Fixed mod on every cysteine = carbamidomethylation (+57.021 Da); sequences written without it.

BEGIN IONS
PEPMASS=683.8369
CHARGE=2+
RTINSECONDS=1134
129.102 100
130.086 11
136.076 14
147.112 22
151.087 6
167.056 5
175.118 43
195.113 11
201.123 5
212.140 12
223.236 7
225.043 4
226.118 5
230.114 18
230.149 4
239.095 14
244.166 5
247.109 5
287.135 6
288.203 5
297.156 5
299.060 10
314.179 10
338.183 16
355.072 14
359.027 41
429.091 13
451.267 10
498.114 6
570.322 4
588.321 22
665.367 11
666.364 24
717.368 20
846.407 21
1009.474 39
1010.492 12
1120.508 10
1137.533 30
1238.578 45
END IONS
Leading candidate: KTQYEEHIYR, probability 99%
PTMs: none
Formula: C61H91N17O19
Theoretical neutral mass: 1365.6677 Da
Precursor mass error: -6.2 ppm
Explained intensity: 46%
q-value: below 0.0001
Source protein: Paired amphipathic helix protein Sin3a (Sin3a, Q60520)
Taxon: Mus musculus
Order not shown by the fragments: none
Annotation:
immonium Y	136.076
y1	175.118
b2-H2O	212.140
internal TQ	230.114
b2	230.149
y2	338.183
y3	451.267
y4	588.321
y5	717.368
y6	846.407
y7	1009.474
y8-NH3	1120.508
y8	1137.533
y9	1238.578

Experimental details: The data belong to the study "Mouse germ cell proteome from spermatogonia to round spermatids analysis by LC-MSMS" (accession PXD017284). Source organism: Mus musculus. Conditions of this sample: material: male germ cells; fraction: fraction 1. Digestion enzyme: trypsin. For these measurements the instrument was Q Exactive HF and fragmentation was done by HCD.